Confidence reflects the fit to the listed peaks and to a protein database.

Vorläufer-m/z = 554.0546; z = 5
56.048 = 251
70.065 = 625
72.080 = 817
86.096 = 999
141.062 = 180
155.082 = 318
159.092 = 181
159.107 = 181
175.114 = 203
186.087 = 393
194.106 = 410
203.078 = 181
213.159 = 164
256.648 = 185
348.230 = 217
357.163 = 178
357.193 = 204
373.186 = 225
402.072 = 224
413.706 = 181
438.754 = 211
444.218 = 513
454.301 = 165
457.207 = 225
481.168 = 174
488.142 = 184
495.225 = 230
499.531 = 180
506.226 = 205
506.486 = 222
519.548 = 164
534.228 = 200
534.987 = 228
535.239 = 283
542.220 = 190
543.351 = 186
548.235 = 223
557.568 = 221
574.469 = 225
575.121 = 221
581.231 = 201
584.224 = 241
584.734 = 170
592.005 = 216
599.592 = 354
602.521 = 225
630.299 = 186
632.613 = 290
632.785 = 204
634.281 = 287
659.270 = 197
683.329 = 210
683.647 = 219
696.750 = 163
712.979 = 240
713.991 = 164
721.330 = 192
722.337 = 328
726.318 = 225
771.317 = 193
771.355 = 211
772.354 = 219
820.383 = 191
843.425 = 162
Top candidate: unidentified
Precursor neutral mass: 2765.237 Da

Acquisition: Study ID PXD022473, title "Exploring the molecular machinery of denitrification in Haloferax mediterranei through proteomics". Species: Haloferax mediterranei ATCC 33500. Sample conditions: strain: R-4 (ATCC 33500); material: membrane fraction (detergent micelles); genotype: wild type; treatment: anaerobic with 50 mM nitrate (denitrifying); time: 6 days anaerobic incubation; medium: 20% salt water with 0.5% yeast extract; extract: Triton X-100 solubilised membrane proteins; method: reversed-phase peptide LC, positive ESI QTOF, Auto MS/MS. For digestion, trypsin was used. Fragmentation type: CID.